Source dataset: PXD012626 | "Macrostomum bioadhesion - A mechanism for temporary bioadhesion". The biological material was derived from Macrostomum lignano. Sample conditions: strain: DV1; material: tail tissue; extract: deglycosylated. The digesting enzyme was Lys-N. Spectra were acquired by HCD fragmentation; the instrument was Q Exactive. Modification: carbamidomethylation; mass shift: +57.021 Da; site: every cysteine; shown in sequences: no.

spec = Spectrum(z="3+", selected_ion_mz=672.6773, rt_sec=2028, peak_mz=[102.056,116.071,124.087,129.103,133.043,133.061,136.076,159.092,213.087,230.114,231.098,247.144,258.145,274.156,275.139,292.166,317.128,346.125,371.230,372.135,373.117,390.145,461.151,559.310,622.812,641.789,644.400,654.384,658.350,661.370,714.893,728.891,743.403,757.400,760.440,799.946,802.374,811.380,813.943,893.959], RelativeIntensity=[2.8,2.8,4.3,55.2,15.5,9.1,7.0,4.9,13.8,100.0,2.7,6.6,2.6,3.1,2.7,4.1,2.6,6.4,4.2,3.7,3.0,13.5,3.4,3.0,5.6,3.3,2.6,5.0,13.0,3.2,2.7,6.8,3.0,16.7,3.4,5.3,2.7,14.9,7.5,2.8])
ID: KTTGNAGGRLACGVIGICPN - 90%
Modifications: only the fixed ones; Elemental formula: C82H142N28O27S2; Intensity explained: 53%; Cleavages seen: 6 of 19; Neutral mass: 2015.010 Da; Stretches of unproven order: K1-G13, V14-I15
Peak labels:
230.114 → y(2)
757.400 → b(16)^2
133.043 → imm. C(cam)
213.087 → y(2)-NH3
390.145 → y(3)
133.061 → y(1)
813.943 → b(17)^2
728.891 → b(15)^2
622.812 → b(13)^2
372.135 → y(3)-H2O
373.117 → y(3)-NH3
893.959 → b(18)^2
317.128 → internal-CGV